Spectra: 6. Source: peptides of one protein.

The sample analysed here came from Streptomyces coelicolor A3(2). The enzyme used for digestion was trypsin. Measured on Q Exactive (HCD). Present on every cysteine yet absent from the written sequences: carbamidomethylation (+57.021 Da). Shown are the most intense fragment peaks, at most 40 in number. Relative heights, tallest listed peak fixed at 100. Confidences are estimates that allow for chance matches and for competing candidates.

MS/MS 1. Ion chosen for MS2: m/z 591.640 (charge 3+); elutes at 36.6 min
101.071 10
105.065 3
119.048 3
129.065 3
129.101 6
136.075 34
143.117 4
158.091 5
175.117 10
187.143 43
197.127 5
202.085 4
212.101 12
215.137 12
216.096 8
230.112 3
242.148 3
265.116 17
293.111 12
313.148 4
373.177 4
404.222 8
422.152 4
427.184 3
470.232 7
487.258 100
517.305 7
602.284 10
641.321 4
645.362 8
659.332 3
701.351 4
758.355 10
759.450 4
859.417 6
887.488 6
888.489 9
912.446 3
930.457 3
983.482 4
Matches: {"TLSQQTLAATGVDPNTR": "99%"}
Peak identities: [(175.117, "y1"), (487.258, "y4"), (602.284, "y5"), (701.351, "y6"), (859.417, "y8"), (930.457, "y9"), (215.137, "b2"), (659.332, "b6"), (158.091, "y1-NH3"), (373.177, "y3-NH3"), (470.232, "y4-NH3"), (912.446, "y9-H2O"), (983.482, "y10-H2O"), (197.127, "b2-H2O"), (641.321, "b6-H2O"), (187.143, "a2"), (212.101, "int(PN)"), (216.096, "int(SQ)"), (230.112, "int(QT)"), (313.148, "int(PNT)"), (101.071, "immonium Q")]
Likely also present: YEELQITAGR, 2+, precursor 590.30. Ions: b2 293.111, y4 404.222, b3 422.152, y5 517.305, y6 645.362, y8 887.488

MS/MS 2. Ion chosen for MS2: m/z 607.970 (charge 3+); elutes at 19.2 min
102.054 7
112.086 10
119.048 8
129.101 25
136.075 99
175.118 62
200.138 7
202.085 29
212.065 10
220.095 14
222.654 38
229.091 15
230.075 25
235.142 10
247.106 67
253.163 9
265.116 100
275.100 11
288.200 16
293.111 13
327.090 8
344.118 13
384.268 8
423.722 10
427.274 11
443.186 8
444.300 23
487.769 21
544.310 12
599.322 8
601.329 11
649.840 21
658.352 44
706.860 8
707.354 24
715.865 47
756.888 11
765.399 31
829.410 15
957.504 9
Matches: {"EYVDNNIKTEGDLRR": "99%"}
Peak identities: [(175.118, "y1"), (444.300, "y3"), (222.654, "y3 2+"), (423.722, "y7 2+"), (487.769, "y8 2+"), (544.310, "y9 2+"), (601.329, "y10 2+"), (658.352, "y11 2+"), (715.865, "y12 2+"), (765.399, "y13 2+"), (293.111, "b2"), (427.274, "y3-NH3"), (599.322, "y5-NH3"), (829.410, "y7-NH3"), (957.504, "y8-NH3"), (649.840, "y11-NH3 2+"), (706.860, "y12-H2O 2+"), (707.354, "y12-NH3 2+"), (756.888, "y13-NH3 2+"), (275.100, "b2-H2O"), (102.054, "a1"), (265.116, "a2"), (229.091, "int(NN)"), (230.075, "int(DN)"), (344.118, "int(DNN)"), (443.186, "int(VDNN)"), (112.086, "immonium R-NH3"), (136.075, "immonium Y")]

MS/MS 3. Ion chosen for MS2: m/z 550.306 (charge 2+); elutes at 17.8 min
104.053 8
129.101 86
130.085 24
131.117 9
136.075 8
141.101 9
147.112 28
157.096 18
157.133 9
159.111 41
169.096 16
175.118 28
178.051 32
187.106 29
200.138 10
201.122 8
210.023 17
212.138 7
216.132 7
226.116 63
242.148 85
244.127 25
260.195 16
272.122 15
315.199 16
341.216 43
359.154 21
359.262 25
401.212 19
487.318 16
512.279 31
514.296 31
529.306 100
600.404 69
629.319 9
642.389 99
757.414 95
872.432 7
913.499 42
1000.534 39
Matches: {"VSGVDIPREK": "99%"}
Peak identities: [(147.112, "y1"), (529.306, "y4"), (642.389, "y5"), (757.414, "y6"), (913.499, "y8"), (1000.534, "y9"), (187.106, "b2"), (244.127, "b3"), (129.101, "y1-H2O"), (130.085, "y1-NH3"), (512.279, "y4-NH3"), (169.096, "b2-H2O"), (226.116, "b3-H2O"), (159.111, "a2"), (216.132, "a3"), (157.096, "int(GV)"), (272.122, "int(GVD)"), (359.154, "int(SGVD)")]

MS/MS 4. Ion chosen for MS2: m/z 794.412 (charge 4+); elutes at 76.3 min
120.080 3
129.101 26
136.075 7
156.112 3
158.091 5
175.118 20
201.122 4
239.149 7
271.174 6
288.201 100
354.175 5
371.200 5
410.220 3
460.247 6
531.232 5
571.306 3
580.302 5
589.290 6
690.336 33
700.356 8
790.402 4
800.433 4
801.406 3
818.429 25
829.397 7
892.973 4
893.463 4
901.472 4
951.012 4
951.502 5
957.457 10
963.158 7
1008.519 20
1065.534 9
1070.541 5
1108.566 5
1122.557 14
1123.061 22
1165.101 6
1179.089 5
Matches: {"VRDLSEEQLVAIREYVDNNIKTEGDLR": "99%"}
Peak identities: [(175.118, "y1"), (288.201, "y2"), (460.247, "y4"), (589.290, "y5"), (690.336, "y6"), (818.429, "y7"), (580.302, "y10 2+"), (371.200, "b3"), (700.356, "b6"), (829.397, "b7"), (957.457, "b8"), (1070.541, "b9"), (901.472, "b15 2+"), (1008.519, "b17 2+"), (1065.534, "b18 2+"), (1122.557, "b19 2+"), (1179.089, "b20 2+"), (158.091, "y1-NH3"), (271.174, "y2-NH3"), (801.406, "y7-NH3"), (1165.101, "y20-NH3 2+"), (239.149, "b2-NH3"), (120.080, "b2-NH3 2+"), (354.175, "b3-NH3"), (201.122, "int(LS)"), (136.075, "immonium Y"), (1123.061, "b19 2+ 13C")]

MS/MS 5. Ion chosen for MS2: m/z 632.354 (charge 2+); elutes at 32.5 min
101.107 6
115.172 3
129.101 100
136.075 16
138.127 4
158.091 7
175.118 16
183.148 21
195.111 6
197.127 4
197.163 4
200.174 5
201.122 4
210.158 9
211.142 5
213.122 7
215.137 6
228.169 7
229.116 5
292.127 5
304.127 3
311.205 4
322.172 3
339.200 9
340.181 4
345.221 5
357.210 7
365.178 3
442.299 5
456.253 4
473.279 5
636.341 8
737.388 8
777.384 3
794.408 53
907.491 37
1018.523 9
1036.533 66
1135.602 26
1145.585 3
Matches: {"KVEIGTYQGLR": "99%"}
Peak identities: [(175.118, "y1"), (345.221, "y3"), (473.279, "y4"), (636.341, "y5"), (737.388, "y6"), (794.408, "y7"), (907.491, "y8"), (1036.533, "y9"), (1135.602, "y10"), (228.169, "b2"), (357.210, "b3"), (158.091, "y1-NH3"), (456.253, "y4-NH3"), (777.384, "y7-NH3"), (1018.523, "y9-H2O"), (210.158, "b2-H2O"), (211.142, "b2-NH3"), (339.200, "b3-H2O"), (340.181, "b3-NH3"), (101.107, "a1"), (200.174, "a2"), (201.122, "int(VE-CO)"), (229.116, "int(VE)"), (292.127, "int(YQ)"), (136.075, "immonium Y")]

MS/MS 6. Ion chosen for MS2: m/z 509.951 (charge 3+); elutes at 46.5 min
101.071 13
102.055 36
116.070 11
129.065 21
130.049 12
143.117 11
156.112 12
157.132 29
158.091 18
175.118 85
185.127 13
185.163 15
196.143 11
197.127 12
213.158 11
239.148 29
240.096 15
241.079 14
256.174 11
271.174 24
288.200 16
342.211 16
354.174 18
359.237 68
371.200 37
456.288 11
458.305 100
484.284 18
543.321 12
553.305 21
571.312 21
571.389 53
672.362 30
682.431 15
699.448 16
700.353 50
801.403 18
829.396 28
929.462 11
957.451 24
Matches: {"VRDLSEEQLVAIR": "99%"}
Peak identities: [(175.118, "y1"), (288.200, "y2"), (359.237, "y3"), (458.305, "y4"), (571.389, "y5"), (699.448, "y6"), (256.174, "b2"), (371.200, "b3"), (484.284, "b4"), (571.312, "b5"), (700.353, "b6"), (829.396, "b7"), (957.451, "b8"), (158.091, "y1-NH3"), (271.174, "y2-NH3"), (342.211, "y3-NH3"), (239.148, "b2-NH3"), (354.174, "b3-NH3"), (553.305, "b5-H2O"), (456.288, "a4"), (543.321, "a5"), (672.362, "a6"), (801.403, "a7"), (929.462, "a8"), (157.132, "int(AI-CO)"), (185.127, "int(AI)"), (185.163, "int(LV-CO)"), (213.158, "int(LV)"), (101.071, "immonium Q"), (102.055, "immonium E")]

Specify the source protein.
Small ribosomal subunit protein uS13 (rpsM, O86773).

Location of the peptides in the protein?
VSGVDIPREK (4-13), TLSQQTLAATGVDPNTR (28-44), VRDLSEEQLVAIR (45-57), VRDLSEEQLVAIREYVDNNIKTEGDLR (45-71), EYVDNNIKTEGDLRR (58-72), KVEIGTYQGLR (81-91).

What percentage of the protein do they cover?
66 of its 126 residues (52%).